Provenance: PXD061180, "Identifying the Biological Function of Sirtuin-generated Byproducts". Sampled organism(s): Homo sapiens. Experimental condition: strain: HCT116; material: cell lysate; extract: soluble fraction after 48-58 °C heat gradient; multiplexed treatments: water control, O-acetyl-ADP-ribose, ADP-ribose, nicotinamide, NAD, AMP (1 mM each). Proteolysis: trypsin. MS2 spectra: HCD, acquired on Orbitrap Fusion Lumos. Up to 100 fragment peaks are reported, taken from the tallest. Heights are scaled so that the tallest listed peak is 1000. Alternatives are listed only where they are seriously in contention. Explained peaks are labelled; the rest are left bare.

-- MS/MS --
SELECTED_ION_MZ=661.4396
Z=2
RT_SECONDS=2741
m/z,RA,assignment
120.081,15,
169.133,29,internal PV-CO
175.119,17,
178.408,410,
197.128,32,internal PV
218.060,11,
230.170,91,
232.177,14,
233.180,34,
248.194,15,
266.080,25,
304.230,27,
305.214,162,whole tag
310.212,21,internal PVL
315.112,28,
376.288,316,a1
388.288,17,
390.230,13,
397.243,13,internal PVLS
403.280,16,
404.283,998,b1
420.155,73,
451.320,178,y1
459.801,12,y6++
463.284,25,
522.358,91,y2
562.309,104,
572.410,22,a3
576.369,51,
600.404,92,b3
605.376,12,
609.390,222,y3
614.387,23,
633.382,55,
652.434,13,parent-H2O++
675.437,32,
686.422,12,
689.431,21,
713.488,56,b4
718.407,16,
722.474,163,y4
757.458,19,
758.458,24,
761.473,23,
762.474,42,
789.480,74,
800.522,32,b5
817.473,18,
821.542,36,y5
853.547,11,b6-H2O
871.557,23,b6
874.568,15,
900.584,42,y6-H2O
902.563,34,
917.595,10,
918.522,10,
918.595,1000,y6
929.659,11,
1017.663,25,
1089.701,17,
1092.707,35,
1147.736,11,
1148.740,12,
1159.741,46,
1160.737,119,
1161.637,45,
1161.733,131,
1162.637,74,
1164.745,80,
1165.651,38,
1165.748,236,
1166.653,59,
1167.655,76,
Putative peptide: [+304.2071]-VPVLSAK[+304.2071], probability 0.99
Modified residues: a TMTpro tag on the N-terminus and a TMTpro tag on K7
Mass error: +1.5 ppm
Source protein: Transaldolase (TALDO1, P37837)
Protein's organism: Homo sapiens
Neutral mass: 1320.865 Da
Termini: one end was not made by the enzyme
Residues the ladder does not order: none